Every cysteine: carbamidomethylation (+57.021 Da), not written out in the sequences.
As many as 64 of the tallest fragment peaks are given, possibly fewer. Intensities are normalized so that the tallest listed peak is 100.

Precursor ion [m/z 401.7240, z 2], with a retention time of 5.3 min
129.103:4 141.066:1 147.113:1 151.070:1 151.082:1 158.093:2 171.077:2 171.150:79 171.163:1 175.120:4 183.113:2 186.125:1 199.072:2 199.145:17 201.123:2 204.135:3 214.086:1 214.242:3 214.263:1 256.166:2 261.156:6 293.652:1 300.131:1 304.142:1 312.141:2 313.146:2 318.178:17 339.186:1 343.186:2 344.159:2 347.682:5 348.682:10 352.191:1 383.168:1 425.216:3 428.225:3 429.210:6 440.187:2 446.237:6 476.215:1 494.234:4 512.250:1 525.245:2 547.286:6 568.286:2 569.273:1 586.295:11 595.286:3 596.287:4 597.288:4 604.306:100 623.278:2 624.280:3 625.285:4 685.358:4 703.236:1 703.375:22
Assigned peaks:
y1	147.11
y2	204.14
y3	261.16
y4	318.18
y5	446.24
y6	547.29
y7	604.31
y8	703.38
y8 2+	352.19
b2	199.15
b3	256.17
y1-H2O	129.10
y2-H2O	186.13
y5-NH3	429.21
y7-H2O	586.30
y7-H2O 2+	293.65
y8-H2O	685.36
y8-H2O 2+	343.19
a2	171.15
QGGG internal	300.13
GTQG internal	344.16
Assignment: VVGTQGGGK
Assignment confidence: 99%
Mods: none; Share of listed intensity explained: 77%; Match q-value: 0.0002; Precursor neutral mass: 801.433 Da; Order not fixed by the main ion series: none

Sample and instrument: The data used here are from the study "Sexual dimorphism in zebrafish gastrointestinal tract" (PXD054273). Sample from Danio rerio. Experimental condition: material: gastrointestinal tract. The digest was prepared with trypsin. For these measurements the instrument was Q Exactive HF and fragmentation was done by HCD.